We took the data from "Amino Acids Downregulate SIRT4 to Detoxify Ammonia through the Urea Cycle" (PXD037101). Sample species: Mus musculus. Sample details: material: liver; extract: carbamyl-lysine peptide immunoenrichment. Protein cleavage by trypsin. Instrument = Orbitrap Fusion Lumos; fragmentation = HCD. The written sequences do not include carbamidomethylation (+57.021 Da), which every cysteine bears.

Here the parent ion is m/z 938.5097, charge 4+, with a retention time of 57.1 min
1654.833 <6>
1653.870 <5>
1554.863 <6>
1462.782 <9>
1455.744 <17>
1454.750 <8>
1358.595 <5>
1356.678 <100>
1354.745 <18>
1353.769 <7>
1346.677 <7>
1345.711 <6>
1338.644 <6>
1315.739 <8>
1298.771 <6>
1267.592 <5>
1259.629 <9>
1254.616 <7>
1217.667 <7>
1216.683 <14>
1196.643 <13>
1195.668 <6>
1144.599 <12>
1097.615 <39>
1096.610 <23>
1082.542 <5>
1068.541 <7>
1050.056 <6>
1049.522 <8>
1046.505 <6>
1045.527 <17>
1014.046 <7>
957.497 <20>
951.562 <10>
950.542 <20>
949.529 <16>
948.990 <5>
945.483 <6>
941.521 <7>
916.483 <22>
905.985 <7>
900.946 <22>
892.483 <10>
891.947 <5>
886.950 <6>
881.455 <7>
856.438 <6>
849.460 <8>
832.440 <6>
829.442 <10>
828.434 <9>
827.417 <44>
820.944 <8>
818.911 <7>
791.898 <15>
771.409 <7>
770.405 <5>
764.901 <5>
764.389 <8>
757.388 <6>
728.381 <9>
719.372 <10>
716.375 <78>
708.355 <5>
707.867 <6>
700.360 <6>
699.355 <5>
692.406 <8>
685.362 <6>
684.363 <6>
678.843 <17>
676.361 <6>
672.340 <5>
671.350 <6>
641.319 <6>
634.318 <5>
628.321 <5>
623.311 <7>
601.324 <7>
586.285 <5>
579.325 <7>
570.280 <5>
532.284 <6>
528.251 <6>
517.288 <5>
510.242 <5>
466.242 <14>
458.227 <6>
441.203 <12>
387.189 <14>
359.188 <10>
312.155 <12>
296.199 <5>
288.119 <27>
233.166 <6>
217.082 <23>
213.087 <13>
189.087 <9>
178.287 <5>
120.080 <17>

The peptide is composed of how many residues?
35 residues.

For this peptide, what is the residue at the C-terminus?
K = lysine.

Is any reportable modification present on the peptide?
No reportable modification.

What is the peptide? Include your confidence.
SEAVAQVFVHGESLQAFLIAVVVPDVESLPSWAQK, 90%

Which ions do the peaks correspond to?
- y12, 1356.678
- y6, 716.375
- b16 2+, 827.417
- b3, 288.119
- b2, 217.082
- y8, 916.483
- b17 2+, 900.946
- b18 2+, 957.497
- y12 2+, 678.843
- y13, 1455.744
- y9, 1045.527
- imm. F, 120.080
- b15 2+, 791.898
- b4, 387.189
- int. PD, 213.087
- int. VPD, 312.155
- y10, 1144.599
- y7, 829.442
- y13-H2O 2+, 719.372
- a2, 189.087
- y13 2+, 728.381
- y11, 1259.629
- b14, 1454.750
- b19 2+, 1014.046
- b16-NH3 2+, 818.911
- b12, 1254.616
- b10, 1068.541
- b5, 458.227
- b7, 685.362
- y4, 532.284
- int. PDVESL, 641.319
- y15, 1653.870
- b6, 586.285
- b18-NH3 2+, 948.990
- int. VVP, 296.199
- b17-H2O 2+, 891.947
- y6-NH3, 699.355

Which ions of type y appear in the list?
y4, y6, y7, y8, y9, y10, y11, y12, y13 and y15.

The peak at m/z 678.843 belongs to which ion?
Ion y12 2+ is the peak at m/z 678.843: the last 12 residues (PDVESLPSWAQK), charge 2+.

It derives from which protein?
Long-chain-fatty-acid--CoA ligase 1 (Acsl1, P41216), residues 581 to 615.